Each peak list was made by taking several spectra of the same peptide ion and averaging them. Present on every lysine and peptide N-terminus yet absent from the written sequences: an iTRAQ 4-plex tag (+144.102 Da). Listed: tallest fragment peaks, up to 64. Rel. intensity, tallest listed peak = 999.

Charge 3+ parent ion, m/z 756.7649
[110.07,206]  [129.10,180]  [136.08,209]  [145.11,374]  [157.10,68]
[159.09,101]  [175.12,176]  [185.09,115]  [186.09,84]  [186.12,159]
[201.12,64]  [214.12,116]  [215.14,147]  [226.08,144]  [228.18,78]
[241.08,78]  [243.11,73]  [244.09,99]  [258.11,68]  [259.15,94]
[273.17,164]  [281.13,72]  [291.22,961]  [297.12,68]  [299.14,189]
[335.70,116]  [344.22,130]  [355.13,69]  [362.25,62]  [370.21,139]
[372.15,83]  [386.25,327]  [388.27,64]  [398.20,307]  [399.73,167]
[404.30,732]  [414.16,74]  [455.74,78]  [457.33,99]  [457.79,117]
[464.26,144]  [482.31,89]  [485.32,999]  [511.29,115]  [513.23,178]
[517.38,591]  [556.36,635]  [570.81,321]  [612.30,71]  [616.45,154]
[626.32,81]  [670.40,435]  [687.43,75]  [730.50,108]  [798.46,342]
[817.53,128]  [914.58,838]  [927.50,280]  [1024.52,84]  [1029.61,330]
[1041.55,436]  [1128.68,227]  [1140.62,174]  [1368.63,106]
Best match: QLVANQENVVDPSNVIIK
Est. probability: 99%
Mods: only the fixed ones | Molecular formula: C94[13C]6H170N26[15N]2O31 | Monoisotopic mass: 2267.2729 Da | Share of listed intensity explained: 76%
Interpreted peaks:
y1 291.22
y2 404.30
y3 517.38
y4 616.45
y5 730.50
y6 817.53
y7 914.58
y7^2+ 457.79
y8 1029.61
y9 1128.68
b1 273.17
b2 386.25
b3 485.32
b4 556.36
b5 670.40
b6 798.46
b7 927.50
b8 1041.55
b9 1140.62
b8-NH3 1024.52
a3 457.33
int PS-CO 157.10
int PS 185.09
int AN 186.09
int NV-CO 186.12
int NV 214.12
int EN-H2O 226.08
int NQ 243.11
int EN 244.09
int QE 258.11
int PSN-H2O 281.13
int PSN 299.14
int NQE 372.15
int PSNV 398.20
int DPSN 414.16
int PSNVI 511.29
whole tag 145.11

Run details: The sample was taken from Plasmodium falciparum. Fragmentation method: HCD.